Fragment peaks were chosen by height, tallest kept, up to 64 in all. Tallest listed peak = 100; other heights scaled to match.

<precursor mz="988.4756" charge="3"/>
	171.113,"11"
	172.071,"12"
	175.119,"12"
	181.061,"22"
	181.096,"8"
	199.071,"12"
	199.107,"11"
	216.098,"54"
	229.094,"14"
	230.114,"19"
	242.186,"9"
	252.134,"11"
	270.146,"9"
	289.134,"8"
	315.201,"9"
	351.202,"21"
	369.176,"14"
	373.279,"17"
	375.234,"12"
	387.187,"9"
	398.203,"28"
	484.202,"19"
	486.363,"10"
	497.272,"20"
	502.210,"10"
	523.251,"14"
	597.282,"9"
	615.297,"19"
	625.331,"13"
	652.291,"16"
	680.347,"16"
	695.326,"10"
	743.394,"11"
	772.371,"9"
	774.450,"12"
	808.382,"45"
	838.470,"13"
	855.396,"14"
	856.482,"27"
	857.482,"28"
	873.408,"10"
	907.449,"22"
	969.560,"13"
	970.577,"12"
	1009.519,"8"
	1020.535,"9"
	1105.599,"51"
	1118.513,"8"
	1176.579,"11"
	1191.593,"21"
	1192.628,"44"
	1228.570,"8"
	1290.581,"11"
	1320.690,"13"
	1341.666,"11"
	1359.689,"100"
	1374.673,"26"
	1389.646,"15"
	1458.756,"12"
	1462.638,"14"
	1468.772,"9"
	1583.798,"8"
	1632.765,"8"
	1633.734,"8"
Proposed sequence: SQPTAQVQFDDC[Carbamidomethyl]KVPAGNLVGVEGDGFK [very likely]
Formula: C128H199N35O44S
Calculated monoisotopic mass: 2962.4131 Da
Error: -2.7 ppm
Intensity explained: 42%
Bonds covered: 10 of 27
From protein: Acyl-CoA dehydrogenase (SPO2211, Q5LRB8)
Protein positions: 204-231
Species: Ruegeria pomeroyi
Precursor neutral mass: 2962.405 Da
Residues whose order the peaks leave open: S1-Q2, P3-K13, P15-A16, G17-N18, G21-V22, G24-D25, G26-K28
What each peak is:
y14	1359.689
b2	216.098
y8	808.382
internal QPTA	398.203
y26++	1374.673
y9	907.449
y12	1191.593
y3	351.202
internal PTAQV	497.272
y6	652.291
y14++	680.347
y5	523.251
internal PTAQVQ	625.331
y15	1458.756
b2-NH3	199.071
internal PTA-H2O	252.134
y14-H2O	1341.666
internal PTA	270.146
y10	1020.535

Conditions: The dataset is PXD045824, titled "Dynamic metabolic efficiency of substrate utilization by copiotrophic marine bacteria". The study's record names Alteromonas macleodii and Ruegeria pomeroyi DSS-3. Recorded for this sample: strain: DSS-3; material: cells; medium: acetate. Enzyme: trypsin. Instrument: Orbitrap Fusion.